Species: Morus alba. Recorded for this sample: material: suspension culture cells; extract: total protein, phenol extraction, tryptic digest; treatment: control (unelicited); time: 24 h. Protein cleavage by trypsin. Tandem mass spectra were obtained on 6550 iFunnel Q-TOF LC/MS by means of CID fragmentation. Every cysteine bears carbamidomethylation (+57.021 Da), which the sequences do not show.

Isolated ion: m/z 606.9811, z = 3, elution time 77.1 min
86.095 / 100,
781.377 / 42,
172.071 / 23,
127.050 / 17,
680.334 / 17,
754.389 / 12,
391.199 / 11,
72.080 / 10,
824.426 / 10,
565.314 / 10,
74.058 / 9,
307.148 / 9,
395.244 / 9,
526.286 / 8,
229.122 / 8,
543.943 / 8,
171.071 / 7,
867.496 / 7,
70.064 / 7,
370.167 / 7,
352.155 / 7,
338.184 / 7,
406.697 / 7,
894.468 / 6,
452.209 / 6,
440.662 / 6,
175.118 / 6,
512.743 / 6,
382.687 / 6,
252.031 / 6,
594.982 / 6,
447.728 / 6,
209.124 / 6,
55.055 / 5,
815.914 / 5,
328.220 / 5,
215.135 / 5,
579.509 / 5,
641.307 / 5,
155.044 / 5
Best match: GNPTVEVDLITDNLYR
Probability correct: 0.99
Modifications: none; Molecular formula: C79H127N21O28; Mass error: +3.0 ppm; Matched intensity: 68%; Bond coverage: 8 of 15; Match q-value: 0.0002; Protein match: phosphopyruvate hydratase (L484_004312, W9SEQ1); Location: 80-95
Marked peaks: 70.064 -> Imm-P, 72.080 -> Imm-V, 86.095 -> Imm-L/I, 155.044 -> b2-NH3, 172.071 -> b2, 175.118 -> y1, 328.220 -> int. LIT, 338.184 -> y2, 352.155 -> b4-H2O, 370.167 -> b4, 382.687 -> y6-NH3++, 391.199 -> y6++, 452.209 -> b5-NH3, 526.286 -> int. PTVEV, 565.314 -> y4, 641.307 -> int. PTVEVD, 680.334 -> y5, 781.377 -> y6, 815.914 -> y14-NH3++, 824.426 -> y14++, 894.468 -> y7